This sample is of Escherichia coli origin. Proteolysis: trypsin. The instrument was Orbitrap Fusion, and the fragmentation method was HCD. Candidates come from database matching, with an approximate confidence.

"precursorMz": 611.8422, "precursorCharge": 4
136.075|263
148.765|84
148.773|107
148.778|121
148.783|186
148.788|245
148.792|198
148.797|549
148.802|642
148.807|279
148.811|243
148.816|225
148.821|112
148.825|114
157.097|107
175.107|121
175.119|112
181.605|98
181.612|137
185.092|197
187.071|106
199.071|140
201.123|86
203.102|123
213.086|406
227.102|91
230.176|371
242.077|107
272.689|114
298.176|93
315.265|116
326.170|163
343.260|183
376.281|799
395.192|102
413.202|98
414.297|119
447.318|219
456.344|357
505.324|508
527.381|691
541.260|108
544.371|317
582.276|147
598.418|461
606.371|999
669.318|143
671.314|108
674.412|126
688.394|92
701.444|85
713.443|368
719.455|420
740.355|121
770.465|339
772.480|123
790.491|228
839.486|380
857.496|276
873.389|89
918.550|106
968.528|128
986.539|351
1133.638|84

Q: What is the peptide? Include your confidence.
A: [TMT6plex]-ILAADGSEPDLSQQALTEK[TMT6plex] (confident, 99%)

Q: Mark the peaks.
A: PD-CO internal 185.092, AD internal 187.071, LS internal 201.123, PD internal 213.086, EP internal 227.102, a1 315.265, PDL internal 326.170, b1 343.260, y1 376.281, PDLS internal 413.202, b2 456.344, y2 505.324, b3 527.381, b4 598.418, y3 606.371, y4-H2O 701.444, b5 713.443, y4 719.455, b6 770.465, y5-H2O 772.480, y5 790.491, b7-H2O 839.486, b7 857.496, y6 918.550, b8-H2O 968.528, b8 986.539, y8 1133.638

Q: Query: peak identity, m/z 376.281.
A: What appears at m/z 376.281 is y1, namely the last residue (K), charge 1+.

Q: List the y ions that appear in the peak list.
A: y1, y2, y3, y4, y5, y6 and y8.

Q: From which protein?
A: Leucine--tRNA ligase (leuS, Q8XBN8), residues 360 to 378.